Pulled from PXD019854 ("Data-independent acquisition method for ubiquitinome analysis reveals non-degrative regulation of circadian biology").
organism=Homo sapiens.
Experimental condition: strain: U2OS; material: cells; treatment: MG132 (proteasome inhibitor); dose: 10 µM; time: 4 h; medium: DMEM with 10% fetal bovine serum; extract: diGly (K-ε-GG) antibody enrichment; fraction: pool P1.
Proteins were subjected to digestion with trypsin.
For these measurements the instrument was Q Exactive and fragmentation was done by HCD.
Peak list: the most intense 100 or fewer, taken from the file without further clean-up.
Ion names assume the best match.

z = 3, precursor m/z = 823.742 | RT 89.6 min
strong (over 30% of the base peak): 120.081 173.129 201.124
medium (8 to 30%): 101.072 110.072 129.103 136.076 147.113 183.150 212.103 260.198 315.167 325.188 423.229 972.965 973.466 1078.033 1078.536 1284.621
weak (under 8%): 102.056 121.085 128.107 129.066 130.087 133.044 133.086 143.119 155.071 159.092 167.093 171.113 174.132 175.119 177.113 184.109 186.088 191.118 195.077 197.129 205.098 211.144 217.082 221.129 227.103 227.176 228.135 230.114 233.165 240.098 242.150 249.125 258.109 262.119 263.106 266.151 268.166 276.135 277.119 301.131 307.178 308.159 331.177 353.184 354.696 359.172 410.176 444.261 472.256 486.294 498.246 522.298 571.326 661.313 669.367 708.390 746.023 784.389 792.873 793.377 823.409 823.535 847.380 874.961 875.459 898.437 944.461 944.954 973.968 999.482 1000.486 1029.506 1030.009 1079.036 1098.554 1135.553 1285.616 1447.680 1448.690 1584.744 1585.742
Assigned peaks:
102.06: E immonium
110.07: H immonium
120.08: F immonium
121.09: F immonium iso1
129.10: y1-H2O
130.09: y1-NH3
136.08: Y immonium
143.12: int. LG-CO
147.11: y1
171.11: int. LG
173.13: a2
174.13: a2 iso1
183.15: int. PL-CO
184.11: int. NP-CO
201.12: b2
205.10: int. GF
211.14: int. PL
212.10: int. NP
228.14: int. IN
260.20: y2
262.12: int. GGF
263.11: int. DF
268.17: int. PLG
301.13: int. HY
315.17: b3
325.19: int. INP
410.18: int. FVM[+31.9898]
423.23: y3
472.26: int. PLGGF
522.30: y4
571.33: int. PLGGFV
669.37: y5
784.39: y6
792.87: y13++
793.38: y13++ iso1
898.44: y7
944.46: y16++
972.97: y17++
973.47: y17++ iso1
973.97: y17++ iso2
999.48: y8
1000.49: y8 iso1
1029.51: y18++
1030.01: y18++ iso1
1078.03: y19++
1078.54: y19++ iso1
1079.04: y19++ iso2
1098.55: y9
1284.62: y11
1285.62: y11 iso1
1447.68: y12
1448.69: y12 iso1
1584.74: y13
1585.74: y13 iso1
Proposed sequence: SINPLGGFVHYGEVTNDFVM[+31.9898]LK
Confidence: 90%
Mods: dioxidation on M20 | Elemental formula: C112H169N27O34S | Share of listed intensity explained: 75% | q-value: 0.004 | Precursor neutral mass: 2468.204 Da